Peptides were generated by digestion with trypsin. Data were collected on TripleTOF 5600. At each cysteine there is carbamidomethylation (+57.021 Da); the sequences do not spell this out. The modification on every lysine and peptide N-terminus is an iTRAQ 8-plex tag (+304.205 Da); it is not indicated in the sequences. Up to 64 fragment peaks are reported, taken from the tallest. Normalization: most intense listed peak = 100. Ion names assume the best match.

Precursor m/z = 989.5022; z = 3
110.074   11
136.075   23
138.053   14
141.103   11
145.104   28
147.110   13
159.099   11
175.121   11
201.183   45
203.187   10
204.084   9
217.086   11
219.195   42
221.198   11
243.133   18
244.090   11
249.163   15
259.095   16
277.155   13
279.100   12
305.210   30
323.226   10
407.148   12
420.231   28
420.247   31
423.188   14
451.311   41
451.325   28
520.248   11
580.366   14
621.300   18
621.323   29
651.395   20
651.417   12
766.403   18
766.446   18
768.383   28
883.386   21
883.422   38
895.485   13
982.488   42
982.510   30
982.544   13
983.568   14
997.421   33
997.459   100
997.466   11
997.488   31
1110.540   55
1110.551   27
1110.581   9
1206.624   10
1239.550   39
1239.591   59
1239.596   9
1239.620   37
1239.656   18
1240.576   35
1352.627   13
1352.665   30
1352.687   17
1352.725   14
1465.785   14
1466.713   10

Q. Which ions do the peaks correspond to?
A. b6 = 997.459, b8 = 1239.591, b7 = 1110.540, b5 = 883.422, b1 = 420.247, b9 = 1352.665, y6 = 982.510, b3 = 621.323, y1 = 451.325, b4 = 768.383, imm(Y) = 136.075, y3 = 651.395, y4 = 766.446, b10 = 1465.785, y2 = 580.366, y5 = 895.485, internal-LYDQ = 520.248, y8-17 = 1206.624

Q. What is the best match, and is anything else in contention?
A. DSNFDNLEILYDQISEDAEK
P(correct): 99%

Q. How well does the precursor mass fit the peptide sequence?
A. Theory gives m/z 989.4957; the error is then +6.5 ppm.

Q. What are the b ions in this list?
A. b1, b3, b4, b5, b6, b7, b8, b9 and b10.